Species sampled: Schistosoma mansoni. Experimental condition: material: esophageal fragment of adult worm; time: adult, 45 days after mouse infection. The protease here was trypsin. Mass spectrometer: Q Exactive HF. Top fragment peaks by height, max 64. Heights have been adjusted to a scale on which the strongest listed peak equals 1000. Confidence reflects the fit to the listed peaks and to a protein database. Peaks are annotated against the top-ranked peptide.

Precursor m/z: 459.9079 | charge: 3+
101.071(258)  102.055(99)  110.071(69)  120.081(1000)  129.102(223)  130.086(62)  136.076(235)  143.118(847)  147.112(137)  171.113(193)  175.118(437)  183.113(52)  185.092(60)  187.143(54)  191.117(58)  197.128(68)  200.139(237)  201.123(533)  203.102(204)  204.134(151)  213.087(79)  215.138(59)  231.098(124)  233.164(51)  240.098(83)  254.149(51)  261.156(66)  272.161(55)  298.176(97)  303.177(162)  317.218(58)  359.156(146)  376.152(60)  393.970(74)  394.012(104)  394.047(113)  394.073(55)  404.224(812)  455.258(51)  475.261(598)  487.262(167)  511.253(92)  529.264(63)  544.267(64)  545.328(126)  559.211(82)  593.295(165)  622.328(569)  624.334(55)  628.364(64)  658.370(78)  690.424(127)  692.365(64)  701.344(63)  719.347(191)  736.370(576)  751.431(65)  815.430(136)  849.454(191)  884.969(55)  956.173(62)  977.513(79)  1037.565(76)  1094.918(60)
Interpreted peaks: 175.12 -> y1 +R, 303.18 -> y2 +Q, 404.22 -> y3 +T, 475.26 -> y4 +A, 622.33 -> y5 +F, 736.37 -> y6 +N, 849.45 -> y7 +I, 977.51 -> y8 +Q, 171.11 -> b2 +GL, 272.16 -> b3 +T, 529.26 -> b5 +EQ, 719.35 -> y6-NH3, 254.15 -> b3-H2O, 511.25 -> b5-H2O, 624.33 -> b6-H2O, 143.12 -> a2, 187.14 -> internal-LT-CO, 197.13 -> internal-LT-H2O, 203.10 -> internal-TE-CO, 213.09 -> internal-TE-H2O, 215.14 -> internal-LT, 231.10 -> internal-TE, 359.16 -> internal-TEQ, 101.07 -> immonium Q, 102.06 -> immonium E, 120.08 -> immonium F
Possible sequences:
* GLTEQINFATQR [firm, 99%]
Monoisotopic mass: 1376.7048 Da
Intensity explained: 63%
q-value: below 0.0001
From protein: Tropomyosin, putative (G4M1N6)
Location: 188-199
Species: Schistosoma mansoni
Residues whose order the peaks leave open: G1-L2